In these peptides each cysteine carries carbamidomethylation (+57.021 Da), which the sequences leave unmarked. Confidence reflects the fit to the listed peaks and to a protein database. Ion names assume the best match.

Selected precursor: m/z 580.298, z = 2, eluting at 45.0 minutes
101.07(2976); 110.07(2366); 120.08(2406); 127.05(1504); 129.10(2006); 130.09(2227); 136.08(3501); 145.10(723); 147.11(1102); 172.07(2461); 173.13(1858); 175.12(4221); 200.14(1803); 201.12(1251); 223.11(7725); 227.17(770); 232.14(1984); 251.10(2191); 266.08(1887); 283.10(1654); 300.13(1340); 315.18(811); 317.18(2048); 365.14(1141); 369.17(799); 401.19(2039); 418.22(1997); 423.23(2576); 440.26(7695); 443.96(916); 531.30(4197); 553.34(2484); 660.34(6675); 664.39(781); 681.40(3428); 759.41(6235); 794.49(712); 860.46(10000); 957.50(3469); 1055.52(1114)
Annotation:
ion	m/z
y1	175.12
y2	232.14
y3	418.22
y4	531.30
y5	660.34
y6	759.41
y7	860.46
b2	172.07
b3	300.13
y3-NH3	401.19
b3-NH3	283.10
imm. Q	101.07
Ranked matches:
#1 NGQTVELWGR (prob. 0.99)
PTMs: none
Chemical formula: C50H78N16O16
Calculated monoisotopic mass: 1158.5782 Da
Intensity explained: 43%
Bonds covered: 8 of 9
Precursor neutral mass: 1158.581 Da
Probably mixed in: SYNIQLPPAR, charge 2, m/z 579.82; its peaks: b2 251.10, b3 365.14, y4 440.26, y5 553.34, y6 681.40, y7 794.49

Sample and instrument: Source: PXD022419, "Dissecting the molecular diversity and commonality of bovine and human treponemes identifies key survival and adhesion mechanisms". Recorded for this sample: material: cell pellet. Protease for the digest: trypsin. Spectra were acquired on Q Exactive.